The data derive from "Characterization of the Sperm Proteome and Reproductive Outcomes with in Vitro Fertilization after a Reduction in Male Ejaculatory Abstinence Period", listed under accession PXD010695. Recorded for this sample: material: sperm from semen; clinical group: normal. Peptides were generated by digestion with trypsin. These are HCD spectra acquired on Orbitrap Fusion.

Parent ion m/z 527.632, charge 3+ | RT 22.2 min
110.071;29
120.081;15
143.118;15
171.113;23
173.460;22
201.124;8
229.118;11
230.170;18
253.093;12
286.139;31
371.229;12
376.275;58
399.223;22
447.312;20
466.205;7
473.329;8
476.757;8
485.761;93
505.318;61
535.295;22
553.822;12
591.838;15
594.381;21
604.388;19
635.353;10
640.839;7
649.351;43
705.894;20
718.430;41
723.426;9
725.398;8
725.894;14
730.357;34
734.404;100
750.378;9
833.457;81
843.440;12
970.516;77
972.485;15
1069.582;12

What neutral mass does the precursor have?
1579.874 Da, obtained as 3 × (m/z − 1.00728).

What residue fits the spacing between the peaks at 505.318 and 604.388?
The gap equals 99.070 and corresponds to valine (V), which has a residue mass of 99.068.

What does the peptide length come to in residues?
The peptide has 12 residues.

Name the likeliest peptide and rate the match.
1. IGIDLVHDNVEK[+229.1629] 99%

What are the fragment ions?
y1 = 376.275 | y2 = 505.318 | y3 = 604.388 | y4 = 718.430 | y5 = 833.457 | y6 = 970.516 | y6++ = 485.761 | y7 = 1069.582 | y7++ = 535.295 | y8++ = 591.838 | y9++ = 649.351 | y10++ = 705.894 | y11++ = 734.404 | b2 = 171.113 | b4 = 399.223 | y6-H2O++ = 476.757 | y9-NH3++ = 640.839 | y11-H2O++ = 725.398 | y11-NH3++ = 725.894 | a2 = 143.118 | a4 = 371.229 | internal ID-CO = 201.124 | internal ID = 229.118 | internal HD = 253.093 | internal GID = 286.139 | internal VHDN = 466.205 | immonium H = 110.071 | tag ion = 230.170

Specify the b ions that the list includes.
b2 and b4.